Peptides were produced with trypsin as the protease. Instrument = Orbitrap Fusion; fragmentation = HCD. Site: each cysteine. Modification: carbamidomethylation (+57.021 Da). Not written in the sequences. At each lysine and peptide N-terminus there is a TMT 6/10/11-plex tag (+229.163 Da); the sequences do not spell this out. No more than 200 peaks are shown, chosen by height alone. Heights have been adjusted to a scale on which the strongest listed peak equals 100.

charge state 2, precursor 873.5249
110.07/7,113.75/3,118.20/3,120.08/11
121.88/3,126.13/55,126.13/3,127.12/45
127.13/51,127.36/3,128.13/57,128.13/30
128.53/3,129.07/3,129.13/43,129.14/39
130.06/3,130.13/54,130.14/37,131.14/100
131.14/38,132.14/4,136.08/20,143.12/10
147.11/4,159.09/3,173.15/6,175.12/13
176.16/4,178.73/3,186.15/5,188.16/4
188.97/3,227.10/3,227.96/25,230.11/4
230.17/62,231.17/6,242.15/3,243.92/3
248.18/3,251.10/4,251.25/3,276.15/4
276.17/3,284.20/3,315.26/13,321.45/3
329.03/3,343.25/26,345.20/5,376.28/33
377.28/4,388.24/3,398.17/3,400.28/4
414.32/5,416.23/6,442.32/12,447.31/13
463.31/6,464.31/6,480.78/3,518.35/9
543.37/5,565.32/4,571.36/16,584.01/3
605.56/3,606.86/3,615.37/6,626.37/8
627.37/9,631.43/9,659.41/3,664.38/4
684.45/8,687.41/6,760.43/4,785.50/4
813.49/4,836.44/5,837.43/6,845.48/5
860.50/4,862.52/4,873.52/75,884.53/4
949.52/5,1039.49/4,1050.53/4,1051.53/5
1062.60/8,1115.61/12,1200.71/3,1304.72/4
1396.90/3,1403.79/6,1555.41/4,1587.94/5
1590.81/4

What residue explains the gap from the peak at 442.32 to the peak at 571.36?
Observed 129.04, residue mass 129.04, matched to glutamate (E).

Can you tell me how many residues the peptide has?
The peptide is 12 residues long.

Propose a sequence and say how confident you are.
IVELTTNDLAAK (almost certain, 99%)

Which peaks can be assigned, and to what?
126.13 reporter ion, 126.13 reporter ion, 127.12 reporter ion, 127.13 reporter ion, 128.13 reporter ion, 128.13 reporter ion, 129.13 reporter ion, 129.14 reporter ion, 130.13 reporter ion, 130.14 reporter ion, 131.14 reporter ion, 131.14 reporter ion, 132.14 reporter ion isotope, 230.17 tag ion, 231.17 tag ion isotope, 315.26 a1, 343.25 b1, 376.28 y1, 377.28 y1 isotope, 414.32 a2, 442.32 b2, 447.31 y2, 518.35 y3, 543.37 a3, 571.36 b3, 631.43 y4, 684.45 b4, 785.50 b5, 860.50 y6, 873.52 prec²⁺, 1062.60 y8, 1115.61 b8, 1304.72 y10, 1403.79 y11